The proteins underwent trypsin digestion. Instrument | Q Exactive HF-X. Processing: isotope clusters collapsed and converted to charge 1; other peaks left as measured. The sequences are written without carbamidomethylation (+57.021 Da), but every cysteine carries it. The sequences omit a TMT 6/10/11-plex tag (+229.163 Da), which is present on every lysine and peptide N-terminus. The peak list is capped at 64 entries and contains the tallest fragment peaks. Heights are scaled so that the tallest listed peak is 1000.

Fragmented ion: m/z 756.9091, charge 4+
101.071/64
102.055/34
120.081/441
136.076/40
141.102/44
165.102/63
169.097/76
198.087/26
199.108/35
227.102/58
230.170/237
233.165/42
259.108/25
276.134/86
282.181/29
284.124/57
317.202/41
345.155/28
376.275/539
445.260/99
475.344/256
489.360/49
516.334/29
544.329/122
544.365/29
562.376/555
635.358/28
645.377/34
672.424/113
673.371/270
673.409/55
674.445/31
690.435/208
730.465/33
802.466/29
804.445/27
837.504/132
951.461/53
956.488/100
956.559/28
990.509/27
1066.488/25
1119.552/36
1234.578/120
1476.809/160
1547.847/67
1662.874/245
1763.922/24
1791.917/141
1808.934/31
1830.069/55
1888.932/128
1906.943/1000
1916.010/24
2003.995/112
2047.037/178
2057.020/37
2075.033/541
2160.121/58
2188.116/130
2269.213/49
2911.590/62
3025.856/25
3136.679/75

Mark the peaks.
376.275 (y1 +K) | 475.344 (y2 +V) | 562.376 (y3 +S) | 690.435 (y4 +Q) | 837.504 (y5 +F) | 317.202 (b1 +S) | 445.260 (b2 +Q) | 544.329 (b3 +V) | 673.371 (b4 +E) | 956.488 (b7 +PAD) | 1119.552 (b8 +Y) | 1476.809 (b9 +K) | 1547.847 (b10 +A) | 1662.874 (b11 +D) | 1791.917 (b12 +E) | 1906.943 (b13 +D) | 2003.995 (b14 +P) | 2075.033 (b15 +A) | 2188.116 (b16 +L) | 544.365 (y3-H2O) | 672.424 (y4-H2O) | 673.409 (y4-NH3) | 1888.932 (b13-H2O) | 2057.020 (b15-H2O) | 516.334 (a3) | 645.377 (a4) | 1763.922 (a12) | 2047.037 (a15) | 2160.121 (a16) | 141.102 (internal PA-CO) | 169.097 (internal PA) | 199.108 (internal EP-CO) | 227.102 (internal EP) | 276.134 (internal FQ) | 282.181 (internal PAL) | 284.124 (internal PAD) | 804.445 (internal PADYK) | 101.071 (Q immonium) | 102.055 (E immonium) | 120.081 (F immonium) | 136.076 (Y immonium) | 230.170 (tag ion)

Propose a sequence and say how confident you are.
SQVEPADYKADEDPALFQSVK [confident]

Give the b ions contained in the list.
b1, b2, b3, b4, b7, b8, b9, b10, b11, b12, b13, b14, b15 and b16.